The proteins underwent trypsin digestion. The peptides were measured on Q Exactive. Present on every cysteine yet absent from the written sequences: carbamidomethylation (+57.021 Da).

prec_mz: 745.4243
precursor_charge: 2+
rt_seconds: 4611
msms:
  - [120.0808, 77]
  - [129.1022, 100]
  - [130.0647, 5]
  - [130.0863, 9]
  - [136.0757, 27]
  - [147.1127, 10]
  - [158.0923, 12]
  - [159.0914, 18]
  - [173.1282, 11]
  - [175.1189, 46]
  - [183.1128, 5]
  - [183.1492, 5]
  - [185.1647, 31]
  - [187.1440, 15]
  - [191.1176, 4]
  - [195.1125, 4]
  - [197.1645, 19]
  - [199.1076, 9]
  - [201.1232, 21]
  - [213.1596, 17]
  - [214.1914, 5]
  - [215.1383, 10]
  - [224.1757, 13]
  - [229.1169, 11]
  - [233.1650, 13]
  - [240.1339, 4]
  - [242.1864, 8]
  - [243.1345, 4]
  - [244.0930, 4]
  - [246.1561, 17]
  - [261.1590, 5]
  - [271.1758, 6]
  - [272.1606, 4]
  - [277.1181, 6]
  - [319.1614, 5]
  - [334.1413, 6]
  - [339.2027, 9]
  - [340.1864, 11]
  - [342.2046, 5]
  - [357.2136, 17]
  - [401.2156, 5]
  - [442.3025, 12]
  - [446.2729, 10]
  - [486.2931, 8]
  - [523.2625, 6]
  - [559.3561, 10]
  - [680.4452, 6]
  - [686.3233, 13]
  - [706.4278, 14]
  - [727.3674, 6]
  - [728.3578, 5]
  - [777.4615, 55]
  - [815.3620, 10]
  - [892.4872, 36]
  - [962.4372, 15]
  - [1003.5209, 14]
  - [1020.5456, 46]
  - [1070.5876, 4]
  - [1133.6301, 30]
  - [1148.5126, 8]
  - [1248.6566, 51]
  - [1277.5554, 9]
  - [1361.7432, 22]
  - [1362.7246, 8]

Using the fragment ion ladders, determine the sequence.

With m/z 745.4243 and charge 2+, the precursor has a neutral mass of 1488.834 Da.

Reading the y ions from the C-terminus, with water plus a proton (19.018) as the start:
y1 175.1189: +156.1011 = R
y? 446.2729: +271.1540 = unidentified residues
y? 559.3561: +113.0832 = L/I
y? 706.4278: +147.0717 = F
y? 777.4615: +71.0337 = A
y? 892.4872: +115.0257 = D
y? 1020.5456: +128.0584 = Q
y? 1133.6301: +113.0845 = L/I
y? 1248.6566: +115.0265 = D
y? 1361.7432: +113.0866 = L/I
Last y ion to MH+: 128.10 = K

b series, N-terminal end first, starting from the mass of a proton (1.007):
b2 242.1864: +241.1791 = perhaps K + L/I (order unknown)
b3 357.2136: +115.0272 = D

These steps get as far as KLDLQDAFL[gap 271.1540]R, leaving the gaps open. Leu and Ile weigh the same, so both are written L.

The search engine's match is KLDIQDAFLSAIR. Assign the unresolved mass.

SAI weighs 271.153, for the gap of 271.1540.
Its calculated mass is 1488.830 Da, and the precursor gives 1488.834.

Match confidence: 99%
Fragment ions: [(120.0808, "immonium F"), (158.0923, "y1-NH3"), (173.1282, "internal-LS-CO"), (175.1189, "y1"), (183.1128, "internal-LS-H2O"), (201.1232, "internal-LS"), (214.1914, "a2"), (224.1757, "b2-H2O"), (229.1169, "internal-LD"), (233.1650, "internal-FL-CO"), (242.1864, "b2"), (244.0930, "internal-QD"), (261.1590, "internal-FL"), (271.1758, "y2-NH3"), (272.1606, "internal-LSA"), (334.1413, "internal-DAF"), (339.2027, "b3-H2O"), (340.1864, "b3-NH3"), (357.2136, "b3"), (446.2729, "y4"), (559.3561, "y5"), (706.4278, "y6"), (777.4615, "y7"), (892.4872, "y8"), (1003.5209, "y9-NH3"), (1020.5456, "y9"), (1133.6301, "y10"), (1248.6566, "y11"), (1361.7432, "y12")]
Apparently also in the isolation window: VIEWFEYSNFR (2+), giving b2 213.1596, b3 342.2046, y4 523.2625, y5 686.3233, y7 962.4372, y8 1148.5126, y9 1277.5554